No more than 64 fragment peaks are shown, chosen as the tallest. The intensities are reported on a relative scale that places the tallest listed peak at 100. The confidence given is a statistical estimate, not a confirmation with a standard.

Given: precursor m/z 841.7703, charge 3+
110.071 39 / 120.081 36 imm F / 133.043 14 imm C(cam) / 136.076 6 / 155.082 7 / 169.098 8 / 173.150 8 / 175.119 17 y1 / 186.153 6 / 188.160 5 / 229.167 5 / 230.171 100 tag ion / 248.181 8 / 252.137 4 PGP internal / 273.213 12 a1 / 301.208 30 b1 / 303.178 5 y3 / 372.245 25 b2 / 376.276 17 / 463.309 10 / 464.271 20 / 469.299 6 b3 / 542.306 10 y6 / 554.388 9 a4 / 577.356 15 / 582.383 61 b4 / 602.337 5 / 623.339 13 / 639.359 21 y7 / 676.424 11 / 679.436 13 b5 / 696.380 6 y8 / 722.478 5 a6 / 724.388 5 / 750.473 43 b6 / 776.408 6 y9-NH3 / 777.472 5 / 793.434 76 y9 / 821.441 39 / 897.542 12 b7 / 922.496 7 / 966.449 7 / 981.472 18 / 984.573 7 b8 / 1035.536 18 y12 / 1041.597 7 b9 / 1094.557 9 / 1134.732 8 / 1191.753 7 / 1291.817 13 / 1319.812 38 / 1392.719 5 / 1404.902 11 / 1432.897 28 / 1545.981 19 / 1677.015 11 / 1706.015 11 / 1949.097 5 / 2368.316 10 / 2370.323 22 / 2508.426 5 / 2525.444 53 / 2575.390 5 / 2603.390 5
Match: [TMT6plex]-AAPLPAFSGC[Carbamidomethyl]STVNGAPGPPAAGAR - 99%
Elemental formula: C107[13C]4H176N31[15N]O33S
Explained intensity: 51%
Cleavages seen: 16 of 24
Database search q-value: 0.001
Protein: RNA-binding protein MEX3D (MEX3D, Q86XN8)
Position in protein: 479-503
Taxon: Homo sapiens
Residues the ladder does not order: C10-V13, N14-A16, P20-A22, G23-A24

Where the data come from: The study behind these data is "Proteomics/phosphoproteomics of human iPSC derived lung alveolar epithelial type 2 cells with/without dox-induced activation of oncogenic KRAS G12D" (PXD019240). Derived from Homo sapiens. Experimental condition: strain: iPSC line with NKX2-1 GFP and SFTPC tdTomato reporters; material: iPSC-derived alveolar epithelial type 2 cells; genotype: doxycycline-inducible KRAS G12D in AAVS1; extract: whole proteome; tmt mix: doxycycline vs vehicle. Protease: trypsin. Analysis was carried out on Q Exactive HF-X. Fragments with a clear isotope pattern were recalculated as singly charged ions.